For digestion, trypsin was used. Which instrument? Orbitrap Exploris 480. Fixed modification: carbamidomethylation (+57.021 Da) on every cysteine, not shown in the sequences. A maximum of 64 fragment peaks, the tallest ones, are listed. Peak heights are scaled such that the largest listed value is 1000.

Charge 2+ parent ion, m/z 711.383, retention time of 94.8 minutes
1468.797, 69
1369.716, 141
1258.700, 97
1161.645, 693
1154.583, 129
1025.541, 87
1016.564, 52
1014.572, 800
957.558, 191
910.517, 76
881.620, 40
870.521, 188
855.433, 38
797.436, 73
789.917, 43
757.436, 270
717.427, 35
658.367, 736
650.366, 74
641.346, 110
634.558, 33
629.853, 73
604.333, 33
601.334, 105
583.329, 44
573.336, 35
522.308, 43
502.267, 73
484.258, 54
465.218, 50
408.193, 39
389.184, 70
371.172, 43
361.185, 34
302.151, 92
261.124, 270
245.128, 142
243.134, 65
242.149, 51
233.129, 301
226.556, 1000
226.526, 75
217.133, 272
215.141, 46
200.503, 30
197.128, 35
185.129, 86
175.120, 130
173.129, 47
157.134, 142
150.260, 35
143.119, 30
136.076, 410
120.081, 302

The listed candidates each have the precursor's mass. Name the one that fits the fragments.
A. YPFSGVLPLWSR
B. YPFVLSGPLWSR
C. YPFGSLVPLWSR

Selected: C, YPFGSLVPLWSR. Matched b and y ions by option: 9 for A, 8 for B and 12 for C.

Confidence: confident
Interpreted peaks: 120.081 (imm. F), 136.076 (imm. Y), 175.120 (y1+), 197.128 (int VP), 233.129 (a2+), 245.128 (y2-NH3+), 261.124 (b2+), 302.151 (int PFG), 389.184 (int PFGS), 408.193 (b3+), 465.218 (b4+), 484.258 (int PLWS), 502.267 (int PFGSL), 601.334 (int PFGSLV), 629.853 (y11++), 641.346 (y5-NH3+), 658.367 (y5+), 757.436 (y6+), 870.521 (y7+), 957.558 (y8+), 1014.572 (y9+), 1161.645 (y10+), 1258.700 (y11+)